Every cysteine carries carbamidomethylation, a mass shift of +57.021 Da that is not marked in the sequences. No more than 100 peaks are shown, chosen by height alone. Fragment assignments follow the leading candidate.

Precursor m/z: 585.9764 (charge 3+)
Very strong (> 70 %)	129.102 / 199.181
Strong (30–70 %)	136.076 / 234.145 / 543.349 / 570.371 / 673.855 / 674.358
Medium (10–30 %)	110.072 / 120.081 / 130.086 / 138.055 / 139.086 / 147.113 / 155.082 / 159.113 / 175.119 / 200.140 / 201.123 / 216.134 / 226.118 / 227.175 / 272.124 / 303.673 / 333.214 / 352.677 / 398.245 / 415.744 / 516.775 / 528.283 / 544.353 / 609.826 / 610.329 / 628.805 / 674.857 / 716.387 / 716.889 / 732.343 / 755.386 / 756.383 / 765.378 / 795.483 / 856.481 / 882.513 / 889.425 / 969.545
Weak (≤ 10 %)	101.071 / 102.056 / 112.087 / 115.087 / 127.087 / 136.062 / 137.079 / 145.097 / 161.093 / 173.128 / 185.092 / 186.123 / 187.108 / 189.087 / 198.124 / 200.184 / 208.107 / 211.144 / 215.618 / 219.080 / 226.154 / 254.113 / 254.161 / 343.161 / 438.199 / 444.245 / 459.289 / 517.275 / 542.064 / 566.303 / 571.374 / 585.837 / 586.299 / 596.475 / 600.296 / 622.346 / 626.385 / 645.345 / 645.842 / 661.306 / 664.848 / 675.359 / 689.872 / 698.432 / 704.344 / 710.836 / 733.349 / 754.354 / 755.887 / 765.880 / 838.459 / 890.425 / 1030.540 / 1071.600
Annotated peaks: y1 147.113 | y2 234.145 | y3 333.214 | y5 543.349 | y14²⁺ 765.378 | b2 227.175 | y1-H2O 129.102 | y1-NH3 130.086 | y2-H2O 216.134 | y6-H3PO4 626.385 | y8-H3PO4 856.481 | y10-H3PO4 1071.600 | y12-H3PO4²⁺ 622.346 | y14-H3PO4²⁺ 716.387 | a2 199.181 | imm E 102.056 | a2 13C 200.184 | y5 13C 544.353 | y14-H3PO4²⁺ 13C 716.889 | y14²⁺ 13C 765.880
Best hit: IISTTASKTET[+79.9663]PIVSK
Estimated probability: 85%
Close rivals: IISTTASKT[+79.9663]ETPIVSK (10%)
The doubt is over which residue is modified.
Molecular formula: C73H131N18O29P
Explained intensity: 32%
Bond coverage: 5 of 15
Protein match: Vesicle-associated membrane protein-associated protein B/C (VAPB, O95292)
Position in protein: 140-155
Taxon: Homo sapiens
Precursor neutral mass: 1754.907 Da
Stretches of unproven order: S3-T11, P12-I13

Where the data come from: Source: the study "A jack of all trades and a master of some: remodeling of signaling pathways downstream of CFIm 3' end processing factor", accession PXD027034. Sample: Homo sapiens. Conditions of this sample: material: cultured cells (cell line). Mass spectrometer: Q Exactive HF.